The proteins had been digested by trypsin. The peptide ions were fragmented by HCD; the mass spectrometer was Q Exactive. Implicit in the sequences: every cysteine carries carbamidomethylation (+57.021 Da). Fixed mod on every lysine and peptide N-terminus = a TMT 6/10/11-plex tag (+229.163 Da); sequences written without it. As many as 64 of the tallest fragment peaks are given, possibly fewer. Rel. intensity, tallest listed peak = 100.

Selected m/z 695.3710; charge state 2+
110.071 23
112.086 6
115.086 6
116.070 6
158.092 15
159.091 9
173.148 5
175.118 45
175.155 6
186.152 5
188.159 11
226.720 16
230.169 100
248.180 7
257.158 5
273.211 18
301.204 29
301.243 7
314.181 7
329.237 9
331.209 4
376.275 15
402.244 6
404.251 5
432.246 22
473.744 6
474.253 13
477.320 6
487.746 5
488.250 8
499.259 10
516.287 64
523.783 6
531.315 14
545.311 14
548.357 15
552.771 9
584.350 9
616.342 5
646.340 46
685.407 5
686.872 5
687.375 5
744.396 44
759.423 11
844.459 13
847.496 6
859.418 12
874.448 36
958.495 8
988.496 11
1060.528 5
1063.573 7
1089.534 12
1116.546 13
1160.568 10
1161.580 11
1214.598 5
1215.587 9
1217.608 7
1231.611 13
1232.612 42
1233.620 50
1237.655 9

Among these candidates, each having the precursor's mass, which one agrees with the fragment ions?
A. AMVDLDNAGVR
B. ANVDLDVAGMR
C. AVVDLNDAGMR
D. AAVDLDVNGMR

Answer: A, AMVDLDNAGVR.

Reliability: very strong
Ion assignments:
- imm R-NH3, 112.086
- y1-NH3, 158.092
- y1, 175.118
- cleaved tag, 230.169
- y2-NH3, 257.158
- a1, 273.211
- b1, 301.204
- y3-NH3, 314.181
- y3, 331.209
- y4, 402.244
- a2, 404.251
- b2, 432.246
- y5-NH3, 499.259
- y5, 516.287
- b3, 531.315
- b4, 646.340
- y7, 744.396
- b5, 759.423
- y8, 859.418
- b6, 874.448
- y9, 958.495
- b7, 988.496
- y10, 1089.534
- b9, 1116.546